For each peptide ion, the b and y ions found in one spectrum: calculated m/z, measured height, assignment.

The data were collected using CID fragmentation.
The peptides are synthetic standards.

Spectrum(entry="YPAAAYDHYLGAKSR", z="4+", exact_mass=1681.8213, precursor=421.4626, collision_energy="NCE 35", peak_list=[(507.260, 100, "y14³⁺"), (451.230, 10, "y12³⁺"), (640.823, 9, "y11²⁺"), (523.773, 9, "y9²⁺"), (676.341, 7, "y12²⁺"), (427.551, 5, "y11³⁺"), (311.175, 5, "y8³⁺"), (466.259, 4, "y8²⁺"), (261.123, 4, "b2"), (605.304, 3, "y10²⁺"), (711.860, 3, "y13²⁺"), (474.235, 2, "b5"), (474.566, 2, "b13³⁺"), (403.198, 2, "b4"), (445.196, 2, "b8²⁺"), (518.305, 2, "y5"), (397.730, 2, "y7²⁺"), (631.389, 1, "y6"), (349.517, 1, "y9³⁺"), (262.151, 1, "y2"), (403.872, 1, "y10³⁺"), (752.325, 1, "b7"), (526.727, 1, "b9²⁺"), (332.160, 1, "b3"), (390.246, 1, "y3"), (611.780, 1, "b11²⁺"), (503.577, 1, "b14³⁺"), (637.298, 1, "b6"), (316.198, 1, "y6²⁺"), (583.269, 1, "b10²⁺"), (173.440, 1, "y5³⁺"), (259.656, 1, "y5²⁺"), (794.452, 1, "y7"), (461.283, 1, "y4"), (931.511, 1, "y8"), (211.134, 1, "y6³⁺"), (647.299, 1, "b12²⁺"), (175.119, 1, "y1"), (265.489, 1, "y7³⁺"), (195.627, 1, "y3²⁺"), (889.384, 1, "b8"), (131.579, 1, "y2²⁺")])

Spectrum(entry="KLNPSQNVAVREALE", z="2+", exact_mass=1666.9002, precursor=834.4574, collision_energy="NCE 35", peak_list=[(1312.686, 100, "y12"), (760.931, 66, "b14²⁺"), (787.431, 42, "y7"), (617.325, 35, "y5"), (704.389, 30, "b13²⁺"), (1426.729, 27, "y13"), (1000.542, 27, "y9"), (656.846, 16, "y12²⁺"), (716.394, 15, "y6"), (886.499, 14, "y8"), (1051.589, 13, "b10"), (668.373, 12, "b6"), (668.870, 12, "b12²⁺"), (1128.601, 11, "y10"), (1539.812, 11, "y14"), (1215.633, 11, "y11"), (770.410, 10, "y14²⁺"), (356.229, 10, "b3"), (713.868, 9, "y13²⁺"), (526.298, 9, "b10²⁺"), (881.484, 9, "b8"), (952.521, 6, "b9"), (604.349, 4, "b11²⁺"), (782.416, 4, "b7"), (540.314, 3, "b5"), (1207.691, 2, "b11"), (261.145, 2, "y2"), (453.282, 1, "b4"), (1407.770, 1, "b13"), (242.186, 1, "b2"), (608.320, 1, "y11²⁺"), (461.224, 1, "y4"), (1336.733, 1, "b12"), (394.219, 1, "y7²⁺"), (441.246, 1, "b8²⁺"), (332.182, 1, "y3"), (1520.854, 1, "b14")])

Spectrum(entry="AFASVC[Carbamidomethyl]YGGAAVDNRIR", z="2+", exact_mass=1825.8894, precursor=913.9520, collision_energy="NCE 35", peak_list=[(558.347, 100, "y4"), (1269.557, 20, "b13"), (1652.785, 10, "b16"), (804.899, 10, "y15²⁺"), (769.381, 7, "y14²⁺"), (673.374, 7, "y5"), (676.330, 6, "y12²⁺"), (770.354, 6, "b15²⁺"), (878.433, 6, "y16²⁺"), (799.344, 5, "b7"), (1028.560, 5, "y10"), (596.315, 5, "y11²⁺"), (1539.701, 4, "b15"), (1055.462, 4, "b11"), (725.865, 4, "y13²⁺"), (1154.530, 4, "b12"), (984.424, 4, "b10"), (288.203, 4, "y2"), (843.480, 3, "y7"), (444.304, 3, "y3"), (1191.623, 3, "y11"), (772.442, 3, "y6"), (1351.654, 3, "y12"), (377.182, 3, "b4"), (476.250, 2, "b5"), (971.538, 2, "y9"), (514.783, 2, "y10²⁺"), (290.150, 2, "b3"), (856.366, 1, "b8"), (636.281, 1, "b6"), (486.273, 1, "y9²⁺"), (1450.722, 1, "y13"), (1537.754, 1, "y14"), (1383.600, 1, "b14"), (1608.791, 1, "y15"), (914.517, 1, "y8")])